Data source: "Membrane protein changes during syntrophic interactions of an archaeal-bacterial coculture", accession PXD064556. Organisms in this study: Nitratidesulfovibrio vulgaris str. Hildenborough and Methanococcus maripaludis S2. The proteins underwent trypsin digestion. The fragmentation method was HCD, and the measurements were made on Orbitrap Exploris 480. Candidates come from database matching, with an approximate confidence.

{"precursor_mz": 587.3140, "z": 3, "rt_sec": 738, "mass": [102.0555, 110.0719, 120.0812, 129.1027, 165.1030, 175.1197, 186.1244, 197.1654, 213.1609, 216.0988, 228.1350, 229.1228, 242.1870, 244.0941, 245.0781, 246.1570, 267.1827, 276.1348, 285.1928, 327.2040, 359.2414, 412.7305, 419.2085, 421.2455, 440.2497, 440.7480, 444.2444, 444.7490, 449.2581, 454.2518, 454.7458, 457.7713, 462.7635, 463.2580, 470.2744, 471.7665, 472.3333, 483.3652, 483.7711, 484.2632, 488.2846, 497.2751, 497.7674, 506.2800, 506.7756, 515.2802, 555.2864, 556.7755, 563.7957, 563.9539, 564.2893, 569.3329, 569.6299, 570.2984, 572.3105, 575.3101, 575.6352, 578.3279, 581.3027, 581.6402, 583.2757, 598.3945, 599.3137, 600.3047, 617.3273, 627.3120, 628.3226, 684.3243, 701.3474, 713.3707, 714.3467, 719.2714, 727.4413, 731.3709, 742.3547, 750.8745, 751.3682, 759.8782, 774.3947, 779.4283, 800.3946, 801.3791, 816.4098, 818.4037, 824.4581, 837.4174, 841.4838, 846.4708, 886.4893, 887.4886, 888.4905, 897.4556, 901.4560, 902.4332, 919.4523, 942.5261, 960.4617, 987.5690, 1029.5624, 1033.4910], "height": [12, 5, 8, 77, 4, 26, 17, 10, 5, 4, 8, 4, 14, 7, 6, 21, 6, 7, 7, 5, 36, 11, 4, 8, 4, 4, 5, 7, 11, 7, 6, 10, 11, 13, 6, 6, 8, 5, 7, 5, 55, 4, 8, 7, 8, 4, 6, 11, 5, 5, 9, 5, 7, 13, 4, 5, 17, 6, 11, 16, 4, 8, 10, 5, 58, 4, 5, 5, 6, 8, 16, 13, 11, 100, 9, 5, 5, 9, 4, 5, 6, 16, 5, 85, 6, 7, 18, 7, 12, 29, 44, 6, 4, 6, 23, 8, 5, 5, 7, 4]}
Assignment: KIKIDENTSNEEIAR
ID confidence: very strong, 99%
Modified residues: none
Molecular formula: C73H126N22O28
Precursor mass error: +5.1 ppm
Organism: Methanococcus maripaludis
Order not fixed by the main ion series: K3-I4
Peaks accounted for:
y1: 175.1197
y2: 246.1570
y3: 359.2414
y4: 488.2846
y5: 617.3273
y6: 731.3709
y7: 818.4037
y8: 919.4523
y9: 1033.4910
y13^2: 759.8782
y14^2: 816.4098
b2: 242.1870
b4: 483.3652
b5: 598.3945
b6: 727.4413
b7: 841.4838
b7^2: 421.2455
b8: 942.5261
b8^2: 471.7665
b9: 1029.5624
b9^2: 515.2802
b10^2: 572.3105
b12^2: 701.3474
y4-H2O: 470.2744
y5-H2O: 599.3137
y5-NH3: 600.3047
y6-H2O: 713.3707
y6-NH3: 714.3467
y7-H2O: 800.3946
y7-NH3: 801.3791
y8-NH3: 902.4332
y13-H2O^2: 750.8745
y13-NH3^2: 751.3682
b7-NH3: 824.4581
b7-NH3^2: 412.7305
b8-H2O^2: 462.7635
b8-NH3^2: 463.2580
b9-H2O^2: 506.2800
b9-NH3^2: 506.7756
b10-NH3^2: 563.7957
b11-NH3^2: 628.3226
precursor-H2O^3: 581.3027
precursor-NH3^3: 581.6402
internal NT: 216.0988
internal EN: 244.0941
internal DE: 245.0781
E immonium: 102.0555